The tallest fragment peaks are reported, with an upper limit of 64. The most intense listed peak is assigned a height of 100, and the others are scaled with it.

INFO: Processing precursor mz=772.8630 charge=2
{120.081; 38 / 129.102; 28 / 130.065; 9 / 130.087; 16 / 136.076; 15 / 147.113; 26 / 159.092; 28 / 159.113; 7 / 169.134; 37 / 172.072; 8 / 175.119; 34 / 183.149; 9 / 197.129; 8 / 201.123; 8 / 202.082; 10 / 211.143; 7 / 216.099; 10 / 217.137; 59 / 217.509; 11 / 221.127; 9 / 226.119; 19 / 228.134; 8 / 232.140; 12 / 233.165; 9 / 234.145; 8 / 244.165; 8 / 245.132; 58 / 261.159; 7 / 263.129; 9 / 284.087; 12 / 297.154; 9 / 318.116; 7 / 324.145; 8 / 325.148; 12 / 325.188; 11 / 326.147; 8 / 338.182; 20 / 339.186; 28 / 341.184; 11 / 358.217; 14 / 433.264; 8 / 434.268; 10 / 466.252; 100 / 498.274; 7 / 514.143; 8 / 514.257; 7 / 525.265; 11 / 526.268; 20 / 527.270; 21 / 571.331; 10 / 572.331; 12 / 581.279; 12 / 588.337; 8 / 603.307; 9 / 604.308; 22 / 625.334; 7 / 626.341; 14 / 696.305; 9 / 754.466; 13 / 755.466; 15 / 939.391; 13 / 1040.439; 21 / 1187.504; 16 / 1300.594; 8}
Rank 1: IMLFTNEDDPHGR (very high, 99%)
Modifications: none | Molecular formula: C66H101N19O22S | Theoretical neutral mass: 1543.7089 Da | Share of listed intensity explained: 38% | Backbone bonds with an ion: 9 of 12 | From protein: X-ray repair cross-complementing protein 6 (Xrcc6, P23475) | Position in protein: 164-176 | Residues the ladder does not order: I1-M2, N6-E7, P10-H11
Annotated peaks: 120.081 = imm. F, 175.119 = y1, 217.137 = a2, 232.140 = y2, 245.132 = b2, 358.217 = b3, 466.252 = y4, 581.279 = y5, 696.305 = y6, 939.391 = y8, 1040.439 = y9, 1187.504 = y10, 1300.594 = y11

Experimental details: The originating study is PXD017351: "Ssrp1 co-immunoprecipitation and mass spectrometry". Derived from Mus musculus. Proteolytic enzyme: trypsin. Fragmentation by HCD; spectra measured on Q Exactive.